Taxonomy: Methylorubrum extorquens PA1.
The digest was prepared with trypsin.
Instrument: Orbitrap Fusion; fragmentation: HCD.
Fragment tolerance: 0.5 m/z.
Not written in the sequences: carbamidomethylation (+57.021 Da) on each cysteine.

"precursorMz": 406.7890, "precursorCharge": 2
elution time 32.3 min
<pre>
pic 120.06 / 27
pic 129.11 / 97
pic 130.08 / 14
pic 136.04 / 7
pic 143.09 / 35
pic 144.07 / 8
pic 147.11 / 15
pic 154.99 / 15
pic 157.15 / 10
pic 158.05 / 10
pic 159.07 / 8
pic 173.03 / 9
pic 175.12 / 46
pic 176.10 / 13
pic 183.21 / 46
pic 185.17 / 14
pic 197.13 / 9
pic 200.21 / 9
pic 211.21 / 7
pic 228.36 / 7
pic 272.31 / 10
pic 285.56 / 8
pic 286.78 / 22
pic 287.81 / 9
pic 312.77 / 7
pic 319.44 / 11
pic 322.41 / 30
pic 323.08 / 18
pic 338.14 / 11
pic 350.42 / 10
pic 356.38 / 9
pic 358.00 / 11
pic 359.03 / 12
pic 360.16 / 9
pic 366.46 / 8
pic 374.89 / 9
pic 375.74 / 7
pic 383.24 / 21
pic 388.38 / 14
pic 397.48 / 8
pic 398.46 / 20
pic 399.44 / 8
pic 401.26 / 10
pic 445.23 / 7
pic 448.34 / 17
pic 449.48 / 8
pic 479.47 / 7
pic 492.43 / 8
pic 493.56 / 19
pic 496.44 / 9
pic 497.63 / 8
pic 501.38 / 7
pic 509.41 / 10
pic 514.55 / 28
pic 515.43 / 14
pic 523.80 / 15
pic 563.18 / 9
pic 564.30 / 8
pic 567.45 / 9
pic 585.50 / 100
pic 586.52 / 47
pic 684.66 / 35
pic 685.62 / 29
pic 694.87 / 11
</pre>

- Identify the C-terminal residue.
  Arginine, i.e. R.

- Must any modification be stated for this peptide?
  The answer is no.

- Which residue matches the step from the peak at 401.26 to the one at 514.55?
  The gap is 113.29, which matches leucine or isoleucine (L/I), residue mass 113.08.

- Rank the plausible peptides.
  KVALLIR (confidence 99%)

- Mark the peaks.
  - 157.15: y1-H2O
- 175.12: y1
- 200.21: a2
- 211.21: b2-NH3
- 228.36: b2
- 401.26: y3
- 514.55: y4
- 585.50: y5
- 586.52: y5 M+1
- 684.66: y6

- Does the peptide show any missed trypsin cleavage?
  Uncut after K1; total 1.

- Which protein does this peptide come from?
  GDP-mannose pyrophosphatase (KEC54_04520, A0AAX3WK33), residues 52 to 58; the same sequence is also encoded elsewhere (other genes: 1).

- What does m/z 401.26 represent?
  It is y3 at m/z 401.26: the last 3 residues (LIR), charge 1+.

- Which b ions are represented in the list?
  b2.